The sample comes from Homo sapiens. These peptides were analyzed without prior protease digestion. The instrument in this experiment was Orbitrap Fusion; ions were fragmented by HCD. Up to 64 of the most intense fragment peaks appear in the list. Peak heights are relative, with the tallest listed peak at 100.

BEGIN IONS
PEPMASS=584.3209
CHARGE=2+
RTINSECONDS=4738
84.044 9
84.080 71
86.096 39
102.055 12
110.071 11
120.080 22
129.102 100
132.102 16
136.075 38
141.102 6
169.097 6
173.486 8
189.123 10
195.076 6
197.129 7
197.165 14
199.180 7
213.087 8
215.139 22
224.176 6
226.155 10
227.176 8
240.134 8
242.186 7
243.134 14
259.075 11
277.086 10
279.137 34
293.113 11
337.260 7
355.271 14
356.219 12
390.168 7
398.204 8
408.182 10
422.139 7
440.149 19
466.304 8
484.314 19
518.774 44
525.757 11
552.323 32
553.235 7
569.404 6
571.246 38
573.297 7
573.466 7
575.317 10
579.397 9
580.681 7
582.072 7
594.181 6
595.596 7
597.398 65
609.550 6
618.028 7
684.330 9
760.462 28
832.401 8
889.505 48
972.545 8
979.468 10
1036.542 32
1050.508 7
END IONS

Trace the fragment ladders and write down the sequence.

Given a precursor m/z of 584.3209 and a charge of 2+, the neutral mass equals 1166.627 Da.

y ladder, starting at 19.018 for water plus a proton, read from the C-terminus:
y1 132.102: +113.084 = L/I
y2 279.137: +147.035 = M(+15.99)
y3 408.182: +129.045 = E
y4 571.246: +163.064 = Y
y5 684.330: +113.084 = L/I
Step from the final y ion to the whole peptide (MH+): 483.30 = an unread stretch

b series, read from the N-terminus, starting from a proton (1.007):
b2 242.186: +241.179 = a gap that may be K + L/I (this step gives no order)
b3 355.271: +113.085 = L/I
b4 484.314: +129.043 = E
b5 597.398: +113.084 = L/I
b6 760.462: +163.064 = Y
b7 889.505: +129.043 = E
b8 1036.542: +147.037 = M(+15.99)
What remains between the final b ion and the whole peptide (MH+, less water)? 113.08 = L/I

Partial sequence: [241.179]LELYEM(+15.99)L. Each L may be isoleucine.

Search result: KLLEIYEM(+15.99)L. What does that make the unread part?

Gap 241.179 -> KL (241.179)
The whole peptide comes to 1166.626 Da, against 1166.627 measured.

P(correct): 99%
What each peak is: immonium E-18 (84.04) | immonium K-17 (84.08) | immonium L/I (86.10) | immonium E (102.06) | y1 (132.10) | immonium Y (136.08) | internal LL-28 (199.18) | y2-64 (215.14) | b2-18 (224.18) | internal LL (227.18) | b2 (242.19) | internal LE (243.13) | internal EM(+15.99)-18 (259.08) | internal EM(+15.99) (277.09) | y2 (279.14) | internal YE (293.11) | b3-18 (337.26) | b3 (355.27) | internal LLE (356.22) | y3-18 (390.17) | y3 (408.18) | internal YEM(+15.99)-18 (422.14) | internal YEM(+15.99) (440.15) | b4-18 (466.30) | b4 (484.31) | b8^2 (518.77) | precursor-64^2 (552.32) | y4-18 (553.24) | a5 (569.40) | y4 (571.25) | precursor-18^2 (575.32) | b5 (597.40) | y5 (684.33) | b6 (760.46) | b7 (889.51) | b8-64 (972.55) | b8 (1036.54)